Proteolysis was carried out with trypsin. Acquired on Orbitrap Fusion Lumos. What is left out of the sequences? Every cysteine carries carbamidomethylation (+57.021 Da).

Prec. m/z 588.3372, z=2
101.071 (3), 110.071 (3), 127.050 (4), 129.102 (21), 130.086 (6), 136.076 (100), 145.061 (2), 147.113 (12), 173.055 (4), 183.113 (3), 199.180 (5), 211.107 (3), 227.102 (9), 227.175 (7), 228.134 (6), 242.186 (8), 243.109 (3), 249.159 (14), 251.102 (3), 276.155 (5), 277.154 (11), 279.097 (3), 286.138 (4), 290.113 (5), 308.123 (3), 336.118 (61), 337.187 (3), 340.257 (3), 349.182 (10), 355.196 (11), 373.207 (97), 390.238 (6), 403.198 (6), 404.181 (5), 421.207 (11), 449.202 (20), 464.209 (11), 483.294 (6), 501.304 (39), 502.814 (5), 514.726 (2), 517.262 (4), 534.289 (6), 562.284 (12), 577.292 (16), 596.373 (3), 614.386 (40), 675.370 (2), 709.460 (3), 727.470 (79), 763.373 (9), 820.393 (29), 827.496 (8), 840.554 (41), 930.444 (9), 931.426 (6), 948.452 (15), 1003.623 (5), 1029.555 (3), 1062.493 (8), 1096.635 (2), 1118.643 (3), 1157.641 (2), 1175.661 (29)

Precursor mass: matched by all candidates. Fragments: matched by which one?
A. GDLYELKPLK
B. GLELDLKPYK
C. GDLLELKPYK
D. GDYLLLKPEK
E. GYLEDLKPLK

D

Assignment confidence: firm
Ion assignments:
mz,ion
129.102,y(1)-H2O
130.086,y(1)-NH3
136.076,imm Y
145.061,a(2)
147.113,y(1)
173.055,b(2)
199.180,internal LL-CO
227.102,internal PE
227.175,internal LL
242.186,internal LK
249.159,internal YL-CO
251.102,internal DY-CO
276.155,y(2)
277.154,internal YL
279.097,internal DY
308.123,a(3)
336.118,b(3)
340.257,internal LLL
355.196,y(3)-H2O
373.207,y(3)
390.238,internal YLL
421.207,a(4)
449.202,b(4)
483.294,y(4)-H2O
501.304,y(4)
534.289,a(5)
562.284,b(5)
596.373,y(5)-H2O
614.386,y(5)
675.370,b(6)
709.460,y(6)-H2O
727.470,y(6)
840.554,y(7)
1003.623,y(8)
1029.555,b(9)
1118.643,y(9)
1175.661,precursor